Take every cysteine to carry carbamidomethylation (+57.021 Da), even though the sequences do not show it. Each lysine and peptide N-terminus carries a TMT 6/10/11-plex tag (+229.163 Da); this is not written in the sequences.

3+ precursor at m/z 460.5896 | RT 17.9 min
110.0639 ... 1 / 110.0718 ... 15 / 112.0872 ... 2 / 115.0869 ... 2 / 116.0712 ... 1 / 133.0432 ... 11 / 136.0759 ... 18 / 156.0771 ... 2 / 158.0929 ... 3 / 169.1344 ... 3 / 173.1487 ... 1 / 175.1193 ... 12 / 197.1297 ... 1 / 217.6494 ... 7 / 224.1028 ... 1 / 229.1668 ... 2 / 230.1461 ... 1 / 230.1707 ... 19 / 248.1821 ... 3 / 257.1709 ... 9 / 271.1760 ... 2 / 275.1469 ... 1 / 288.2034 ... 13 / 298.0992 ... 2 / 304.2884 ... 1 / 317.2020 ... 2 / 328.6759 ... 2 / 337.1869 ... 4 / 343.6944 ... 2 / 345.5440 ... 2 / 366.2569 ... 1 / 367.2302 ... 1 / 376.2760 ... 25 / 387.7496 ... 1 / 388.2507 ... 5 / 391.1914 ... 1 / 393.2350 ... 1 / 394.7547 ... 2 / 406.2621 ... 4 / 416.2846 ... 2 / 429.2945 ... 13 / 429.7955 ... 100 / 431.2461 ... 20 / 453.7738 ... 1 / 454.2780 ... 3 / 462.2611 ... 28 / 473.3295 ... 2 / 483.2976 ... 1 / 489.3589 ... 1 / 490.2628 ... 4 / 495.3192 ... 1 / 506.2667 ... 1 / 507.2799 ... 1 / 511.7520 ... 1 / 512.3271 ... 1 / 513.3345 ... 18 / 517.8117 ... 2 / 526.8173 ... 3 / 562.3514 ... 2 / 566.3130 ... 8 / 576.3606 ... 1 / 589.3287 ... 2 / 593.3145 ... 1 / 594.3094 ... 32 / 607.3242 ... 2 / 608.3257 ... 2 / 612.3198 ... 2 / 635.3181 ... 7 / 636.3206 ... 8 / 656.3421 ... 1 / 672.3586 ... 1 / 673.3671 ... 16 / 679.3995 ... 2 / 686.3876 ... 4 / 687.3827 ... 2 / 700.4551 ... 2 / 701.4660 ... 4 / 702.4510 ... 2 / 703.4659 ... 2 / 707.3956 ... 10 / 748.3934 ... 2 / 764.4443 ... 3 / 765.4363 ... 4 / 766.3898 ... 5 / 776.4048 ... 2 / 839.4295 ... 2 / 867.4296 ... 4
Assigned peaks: 110.0718 is immonium H | 133.0432 is immonium C(cam) | 136.0759 is immonium Y | 230.1707 is whole tag | 257.1709 is y2++ | 317.2020 is b1 | 328.6759 is y3-NH3++ | 337.1869 is y3++ | 376.2760 is y1 | 431.2461 is b2 | 513.3345 is y2 | 566.3130 is a3 | 594.3094 is b3 | 656.3421 is y3-NH3 | 673.3671 is y3 | 679.3995 is a4 | 707.3956 is b4 | 839.4295 is a5 | 867.4296 is b5
Best match: SNYICHK (99%)
Modifications: only the fixed ones; Elemental formula: C55[13C]8H100N14[15N]2O16S; Precursor error: +2.7 ppm; Share of listed intensity explained: 41%; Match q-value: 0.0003; Source protein: Rho-associated protein kinase 2 (Rock2, Q62868); Residues: 1253-1259; Protein's organism: Rattus norvegicus; Precursor neutral mass: 1378.747 Da
Looks chimeric with: HSKPGSVPVVSER (4+), giving 175.1193 is y1 | 391.1914 is y3 | 490.2628 is y4 | 589.3287 is y5 | 686.3876 is y6

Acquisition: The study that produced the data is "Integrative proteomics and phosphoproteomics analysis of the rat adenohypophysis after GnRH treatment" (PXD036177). organism=Rattus norvegicus. The sample: material: adenohypophysis; multiplexed conditions: negative control and GnRH (gonadorelin) treated. Proteins were digested with trypsin. Setup: Q Exactive HF, HCD.